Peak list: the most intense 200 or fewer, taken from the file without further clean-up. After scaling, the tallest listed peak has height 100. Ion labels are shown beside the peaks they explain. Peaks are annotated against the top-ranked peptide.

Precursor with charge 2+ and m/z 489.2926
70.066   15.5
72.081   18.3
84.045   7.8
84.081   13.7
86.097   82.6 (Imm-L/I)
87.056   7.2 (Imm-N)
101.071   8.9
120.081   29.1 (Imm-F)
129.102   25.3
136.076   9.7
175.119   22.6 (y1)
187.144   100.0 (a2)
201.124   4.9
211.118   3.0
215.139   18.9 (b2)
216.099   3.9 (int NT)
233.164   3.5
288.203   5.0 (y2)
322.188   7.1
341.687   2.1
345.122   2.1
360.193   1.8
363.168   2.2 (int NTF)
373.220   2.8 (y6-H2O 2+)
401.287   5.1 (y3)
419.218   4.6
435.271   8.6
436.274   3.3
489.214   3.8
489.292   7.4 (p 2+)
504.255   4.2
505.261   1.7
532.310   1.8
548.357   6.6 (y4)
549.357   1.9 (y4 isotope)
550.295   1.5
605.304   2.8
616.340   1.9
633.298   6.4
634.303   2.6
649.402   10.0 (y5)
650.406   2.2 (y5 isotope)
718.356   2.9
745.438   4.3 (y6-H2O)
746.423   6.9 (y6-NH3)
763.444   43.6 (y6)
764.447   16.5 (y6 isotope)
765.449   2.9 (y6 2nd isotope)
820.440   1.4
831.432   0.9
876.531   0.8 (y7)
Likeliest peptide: TLNTFLLR - very high
Bonds covered: 7 of 7 | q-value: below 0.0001 | Protein: Little elongation complex subunit 1 (Ice1, E9Q286) | Organism: Mus musculus

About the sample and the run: Origin (species): Mus musculus. Sample conditions: material: nuclear extract; extract: GFP-trap immunoprecipitate. Proteolytic enzyme: trypsin. MS/MS on Q Exactive HF-X, fragmentation by HCD.